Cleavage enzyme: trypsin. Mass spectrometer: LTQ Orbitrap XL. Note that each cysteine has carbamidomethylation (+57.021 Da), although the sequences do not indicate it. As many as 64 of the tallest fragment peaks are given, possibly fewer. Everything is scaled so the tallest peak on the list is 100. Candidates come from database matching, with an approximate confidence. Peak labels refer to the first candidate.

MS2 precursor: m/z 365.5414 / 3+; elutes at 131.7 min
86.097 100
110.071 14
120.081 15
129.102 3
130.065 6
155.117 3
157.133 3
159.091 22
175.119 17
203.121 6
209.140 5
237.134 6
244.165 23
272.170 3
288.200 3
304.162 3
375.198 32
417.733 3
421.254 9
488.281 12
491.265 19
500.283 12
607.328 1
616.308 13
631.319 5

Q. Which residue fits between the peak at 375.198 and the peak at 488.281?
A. That is a gap of 113.083, so it matches leucine or isoleucine (L/I) (residue mass 113.084).

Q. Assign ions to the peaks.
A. {"y1": 175.12, "y2": 304.16, "y3": 375.20, "y4": 488.28, "b2": 237.13, "b4": 421.25, "b5": 607.33, "a2": 209.14, "immonium L/I": 86.10, "immonium H": 110.07, "immonium W": 159.09}

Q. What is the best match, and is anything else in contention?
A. HVLAWLAER, probability 99%